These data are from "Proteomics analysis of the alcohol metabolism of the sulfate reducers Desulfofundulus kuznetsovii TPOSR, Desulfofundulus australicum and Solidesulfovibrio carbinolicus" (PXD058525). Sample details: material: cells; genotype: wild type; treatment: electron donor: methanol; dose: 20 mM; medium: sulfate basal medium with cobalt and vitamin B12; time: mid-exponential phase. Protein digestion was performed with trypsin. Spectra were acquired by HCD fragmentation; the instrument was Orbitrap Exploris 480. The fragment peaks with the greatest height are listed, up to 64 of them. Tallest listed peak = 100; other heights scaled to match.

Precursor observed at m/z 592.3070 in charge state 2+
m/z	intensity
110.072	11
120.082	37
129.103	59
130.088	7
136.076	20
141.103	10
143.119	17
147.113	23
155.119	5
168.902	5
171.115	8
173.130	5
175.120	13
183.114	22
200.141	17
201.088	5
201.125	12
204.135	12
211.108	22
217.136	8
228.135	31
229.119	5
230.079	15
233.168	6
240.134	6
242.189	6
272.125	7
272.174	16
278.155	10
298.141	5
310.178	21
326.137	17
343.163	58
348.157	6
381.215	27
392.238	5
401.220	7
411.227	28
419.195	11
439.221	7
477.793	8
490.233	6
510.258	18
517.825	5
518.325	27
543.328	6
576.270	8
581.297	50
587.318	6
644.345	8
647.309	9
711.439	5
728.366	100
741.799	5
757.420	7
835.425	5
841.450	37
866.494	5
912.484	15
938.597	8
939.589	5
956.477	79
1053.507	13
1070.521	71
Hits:
1. INDLFAEAYK | 99%
Mods: none | Molecular formula: C55H82N12O17 | Monoisotopic mass: 1182.5921 Da | Explained intensity: 69% | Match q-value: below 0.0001 | Protein: Response regulator (C3Y92_13530, A0A4P6HS63) | Location: 198-207 | Precursor neutral mass: 1182.599 Da
Fragment matches: 120.082 Imm-F; 129.103 y1-H2O; 130.088 y1-NH3; 136.076 Imm-Y; 147.113 y1; 200.141 a2; 201.088 AE internal; 201.125 DL-CO internal; 211.108 b2-NH3; 228.135 b2; 229.119 DL internal; 230.079 ND internal; 272.125 AEA internal; 310.178 y2; 326.137 b3-NH3; 343.163 b3; 348.157 FAE internal; 381.215 y3; 419.195 FAEA internal; 439.221 b4-NH3; 490.233 NDLF internal; 510.258 y4; 581.297 y5; 728.366 y6; 841.450 y7; 956.477 y8; 1070.521 y9